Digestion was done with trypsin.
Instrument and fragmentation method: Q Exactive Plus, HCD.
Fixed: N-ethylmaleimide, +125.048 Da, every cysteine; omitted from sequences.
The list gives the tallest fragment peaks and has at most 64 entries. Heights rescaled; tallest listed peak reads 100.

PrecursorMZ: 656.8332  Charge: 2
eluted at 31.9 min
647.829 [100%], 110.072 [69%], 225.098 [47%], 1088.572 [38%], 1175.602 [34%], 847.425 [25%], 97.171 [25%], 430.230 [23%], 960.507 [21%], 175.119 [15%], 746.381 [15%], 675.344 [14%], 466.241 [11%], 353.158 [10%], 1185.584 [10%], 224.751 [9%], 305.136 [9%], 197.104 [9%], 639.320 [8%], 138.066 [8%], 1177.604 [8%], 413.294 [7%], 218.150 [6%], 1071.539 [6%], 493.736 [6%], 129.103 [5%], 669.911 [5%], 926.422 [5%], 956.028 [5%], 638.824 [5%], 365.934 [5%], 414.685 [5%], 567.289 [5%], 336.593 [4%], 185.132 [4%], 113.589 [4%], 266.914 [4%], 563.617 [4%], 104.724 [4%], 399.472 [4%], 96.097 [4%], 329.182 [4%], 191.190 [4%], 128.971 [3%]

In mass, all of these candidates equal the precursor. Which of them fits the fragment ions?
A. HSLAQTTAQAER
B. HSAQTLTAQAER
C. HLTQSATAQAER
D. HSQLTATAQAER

D = HSQLTATAQAER. Matched fragment ions of the b and y series: 5 for A, 5 for B, 5 for C and 11 for D.

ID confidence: 99%
Ion assignments: 110.072 -> imm H, 175.119 -> y1, 197.104 -> a2, 225.098 -> b2, 329.182 -> SQL internal, 353.158 -> b3, 430.230 -> SQLT internal, 466.241 -> b4, 567.289 -> b5, 647.829 -> prec-H2O++, 675.344 -> y6, 746.381 -> y7, 847.425 -> y8, 960.507 -> y9, 1071.539 -> y10-NH3, 1088.572 -> y10, 1175.602 -> y11